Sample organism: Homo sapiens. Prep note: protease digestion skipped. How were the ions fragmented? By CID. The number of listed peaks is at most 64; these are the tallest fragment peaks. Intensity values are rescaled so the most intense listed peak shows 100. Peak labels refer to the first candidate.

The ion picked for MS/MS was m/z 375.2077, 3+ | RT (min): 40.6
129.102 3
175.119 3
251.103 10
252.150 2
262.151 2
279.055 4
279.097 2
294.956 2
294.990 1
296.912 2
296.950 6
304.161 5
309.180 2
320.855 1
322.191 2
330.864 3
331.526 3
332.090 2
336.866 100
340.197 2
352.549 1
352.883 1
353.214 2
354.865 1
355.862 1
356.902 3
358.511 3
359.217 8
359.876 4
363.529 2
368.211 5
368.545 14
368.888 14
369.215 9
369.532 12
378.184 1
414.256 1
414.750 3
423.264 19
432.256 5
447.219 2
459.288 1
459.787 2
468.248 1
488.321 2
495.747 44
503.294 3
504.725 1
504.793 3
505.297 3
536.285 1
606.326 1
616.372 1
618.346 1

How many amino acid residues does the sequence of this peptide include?
9 residues long.

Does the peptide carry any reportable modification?
No, none.

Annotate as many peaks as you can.
m/z 175.119: y1 +R
m/z 304.161: y2 +E
m/z 432.256: y3 +K
m/z 503.294: y4 +A
m/z 252.150: y4^2
m/z 616.372: y5 +I
m/z 359.217: y6^2 +T
m/z 423.264: y7^2 +K
m/z 504.793: y8^2 +Y
m/z 336.866: y8^3
m/z 279.097: b2 +DY
m/z 414.256: y7-18^2
m/z 414.750: y7-17^2
m/z 251.103: a2
m/z 369.532: precursor-17^3
m/z 505.297: y8^2+i

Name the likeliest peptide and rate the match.
DYKTIAKER, 99%